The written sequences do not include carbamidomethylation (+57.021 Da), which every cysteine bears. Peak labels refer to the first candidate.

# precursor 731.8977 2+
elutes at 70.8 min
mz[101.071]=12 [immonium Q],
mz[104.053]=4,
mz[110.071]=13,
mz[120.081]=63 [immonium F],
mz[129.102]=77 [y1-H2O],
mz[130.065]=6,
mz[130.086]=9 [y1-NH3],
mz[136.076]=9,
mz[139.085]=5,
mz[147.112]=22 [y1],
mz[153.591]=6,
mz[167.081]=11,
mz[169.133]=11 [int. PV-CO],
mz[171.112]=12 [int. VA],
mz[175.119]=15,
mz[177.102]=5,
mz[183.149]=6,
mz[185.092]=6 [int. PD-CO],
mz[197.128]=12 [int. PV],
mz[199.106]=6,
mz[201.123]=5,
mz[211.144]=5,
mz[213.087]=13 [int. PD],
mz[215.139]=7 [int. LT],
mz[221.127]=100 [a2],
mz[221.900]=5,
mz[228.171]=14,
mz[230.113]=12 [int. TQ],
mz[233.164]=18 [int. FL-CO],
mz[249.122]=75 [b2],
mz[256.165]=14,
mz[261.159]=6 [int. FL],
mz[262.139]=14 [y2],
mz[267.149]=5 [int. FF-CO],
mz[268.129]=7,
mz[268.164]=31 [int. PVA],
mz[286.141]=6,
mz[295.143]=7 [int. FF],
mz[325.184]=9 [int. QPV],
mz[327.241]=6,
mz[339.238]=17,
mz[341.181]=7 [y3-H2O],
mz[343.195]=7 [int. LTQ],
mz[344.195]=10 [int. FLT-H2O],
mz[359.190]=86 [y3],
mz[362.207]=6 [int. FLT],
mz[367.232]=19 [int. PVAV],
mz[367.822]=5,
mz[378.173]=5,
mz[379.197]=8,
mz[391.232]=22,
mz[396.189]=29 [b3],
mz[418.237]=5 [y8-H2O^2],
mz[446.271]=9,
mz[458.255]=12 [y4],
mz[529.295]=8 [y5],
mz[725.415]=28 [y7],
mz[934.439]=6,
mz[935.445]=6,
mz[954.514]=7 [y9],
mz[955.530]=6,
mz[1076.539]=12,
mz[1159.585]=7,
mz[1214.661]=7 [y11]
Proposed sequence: TFFLTQPVAVPDK
Confidence in the match: very strong, 99%
Alternative assignments: none in contention
Chemical formula: C70H107N15O19 | Calculated mass: 1461.7868 Da | Mass error: -4.0 ppm | Matched intensity: 75% | Backbone bonds with an ion: 9 of 12 | Protein: lipopolysaccharide heptosyltransferase II (gmhB, A0A0K2GGF9)

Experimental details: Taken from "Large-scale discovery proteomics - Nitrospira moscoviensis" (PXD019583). Organism(s): Nitrospira moscoviensis. Sample details: run type: fraction series; strain: M-1; genome: NZ_CP011801.1; material: cells; medium: NOB mineral salts medium with nitrite; setting: membrane bioreactor, steady state; extract: soluble protein fraction, high pH reversed-phase fractionated; fraction: high pH fraction 8. For digestion, trypsin was used. Instrument of acquisition: Q Exactive.